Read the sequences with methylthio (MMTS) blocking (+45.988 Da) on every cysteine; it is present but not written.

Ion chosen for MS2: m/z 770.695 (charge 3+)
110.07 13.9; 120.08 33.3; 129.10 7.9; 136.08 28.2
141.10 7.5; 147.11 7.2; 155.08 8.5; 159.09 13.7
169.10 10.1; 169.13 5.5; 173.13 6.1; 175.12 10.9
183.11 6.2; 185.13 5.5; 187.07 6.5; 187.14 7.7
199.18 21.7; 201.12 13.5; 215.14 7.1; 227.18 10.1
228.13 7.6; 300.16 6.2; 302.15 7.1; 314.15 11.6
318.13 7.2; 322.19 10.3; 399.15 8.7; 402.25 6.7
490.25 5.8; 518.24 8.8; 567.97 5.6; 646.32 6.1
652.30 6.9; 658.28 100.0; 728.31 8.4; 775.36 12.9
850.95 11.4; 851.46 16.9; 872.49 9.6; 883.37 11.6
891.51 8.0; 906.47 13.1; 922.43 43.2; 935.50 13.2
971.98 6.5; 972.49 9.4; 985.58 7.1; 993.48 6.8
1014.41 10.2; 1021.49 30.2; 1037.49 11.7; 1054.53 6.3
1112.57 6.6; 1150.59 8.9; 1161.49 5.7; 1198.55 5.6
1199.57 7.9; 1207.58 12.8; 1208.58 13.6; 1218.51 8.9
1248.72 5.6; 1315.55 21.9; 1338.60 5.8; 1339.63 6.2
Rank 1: CAFMGSLAHGHVADFLVADFR, tentative, 60%; alternatively something unlisted, tentative, 40%
Fragment annotation: 110.07 -> H immonium, 120.08 -> F immonium, 175.12 -> y1, 322.19 -> y2, 906.47 -> y17^2, 971.98 -> y18^2, 972.49 -> y18^2 13C

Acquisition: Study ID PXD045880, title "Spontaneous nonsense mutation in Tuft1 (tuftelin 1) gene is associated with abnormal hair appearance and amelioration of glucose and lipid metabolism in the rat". Species: Rattus norvegicus. Experimental condition: strain: BXH6 recombinant inbred; material: liver; genotype: wild type. The proteins had been digested by trypsin. The instrument in this experiment was Orbitrap Exploris 480; ions were fragmented by HCD.